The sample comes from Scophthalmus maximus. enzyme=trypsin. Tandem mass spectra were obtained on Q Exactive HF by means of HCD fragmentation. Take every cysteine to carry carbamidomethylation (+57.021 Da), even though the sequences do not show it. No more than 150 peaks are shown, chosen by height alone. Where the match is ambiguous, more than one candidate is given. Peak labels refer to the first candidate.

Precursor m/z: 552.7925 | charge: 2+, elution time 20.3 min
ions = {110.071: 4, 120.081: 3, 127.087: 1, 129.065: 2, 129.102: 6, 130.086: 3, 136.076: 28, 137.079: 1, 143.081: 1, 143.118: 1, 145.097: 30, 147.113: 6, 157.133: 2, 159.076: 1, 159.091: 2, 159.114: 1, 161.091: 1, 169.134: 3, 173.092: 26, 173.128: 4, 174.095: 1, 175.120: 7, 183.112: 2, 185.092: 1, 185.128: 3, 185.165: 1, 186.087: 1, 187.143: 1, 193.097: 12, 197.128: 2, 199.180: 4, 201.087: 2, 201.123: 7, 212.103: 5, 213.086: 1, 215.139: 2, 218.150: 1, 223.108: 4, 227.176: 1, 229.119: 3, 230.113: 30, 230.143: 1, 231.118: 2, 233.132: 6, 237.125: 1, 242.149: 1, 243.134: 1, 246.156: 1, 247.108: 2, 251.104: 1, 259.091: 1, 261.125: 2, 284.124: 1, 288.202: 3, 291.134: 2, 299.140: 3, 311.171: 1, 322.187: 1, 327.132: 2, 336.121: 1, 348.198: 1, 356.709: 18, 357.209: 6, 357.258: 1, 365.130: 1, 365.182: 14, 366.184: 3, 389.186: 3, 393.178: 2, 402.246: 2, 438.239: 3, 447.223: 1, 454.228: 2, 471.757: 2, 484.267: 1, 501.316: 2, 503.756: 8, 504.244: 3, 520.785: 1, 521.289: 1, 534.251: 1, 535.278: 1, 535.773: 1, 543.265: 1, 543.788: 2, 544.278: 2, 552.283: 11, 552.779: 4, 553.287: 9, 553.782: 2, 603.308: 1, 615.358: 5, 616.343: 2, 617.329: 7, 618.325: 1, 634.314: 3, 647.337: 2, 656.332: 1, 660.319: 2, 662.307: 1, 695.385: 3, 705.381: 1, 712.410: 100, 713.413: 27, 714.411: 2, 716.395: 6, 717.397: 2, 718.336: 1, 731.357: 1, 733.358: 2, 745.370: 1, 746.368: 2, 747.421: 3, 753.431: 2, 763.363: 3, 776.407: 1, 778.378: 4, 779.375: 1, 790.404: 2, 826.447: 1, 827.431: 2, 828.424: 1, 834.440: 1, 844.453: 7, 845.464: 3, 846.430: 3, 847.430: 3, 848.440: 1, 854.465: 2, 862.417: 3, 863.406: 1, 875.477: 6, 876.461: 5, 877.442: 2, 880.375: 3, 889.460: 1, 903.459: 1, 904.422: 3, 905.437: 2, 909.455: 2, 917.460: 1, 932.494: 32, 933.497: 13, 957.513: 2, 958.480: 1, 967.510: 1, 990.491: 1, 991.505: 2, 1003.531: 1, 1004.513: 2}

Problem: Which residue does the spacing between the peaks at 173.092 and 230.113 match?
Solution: The distance between the peaks is 57.021, which fits the residue mass of glycine (G), 57.021.

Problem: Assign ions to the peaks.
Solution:
175.120: y1
288.202: y2
402.246: y3
501.316: y4
615.358: y5
712.410: y6
356.709: y6^2+
875.477: y7
438.239: y7^2+
932.494: y8
1003.531: y9
173.092: b2
230.113: b3
393.178: b4
695.385: y6-17
348.198: y6-17^2+
212.103: b3-18
145.097: a2
365.182: a4
543.788: precursor-18^2+
544.278: precursor-17^2+
129.065: int. AG
261.125: int. YP
311.171: int. PNV
136.076: immonium Y
137.079: immonium Y iso1
174.095: b2 iso1
231.118: b3 iso1
357.209: y6^2+ iso1
366.184: a4 iso1
713.413: y6 iso1
714.411: y6 iso2
933.497: y8 iso1

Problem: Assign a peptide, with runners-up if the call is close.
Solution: TAGYPNVNIR
Confidence: almost certain, 99%
Next best: none

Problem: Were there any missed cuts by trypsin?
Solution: It has none.

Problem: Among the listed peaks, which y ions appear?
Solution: y1, y2, y3, y4, y5, y6, y7, y8 and y9.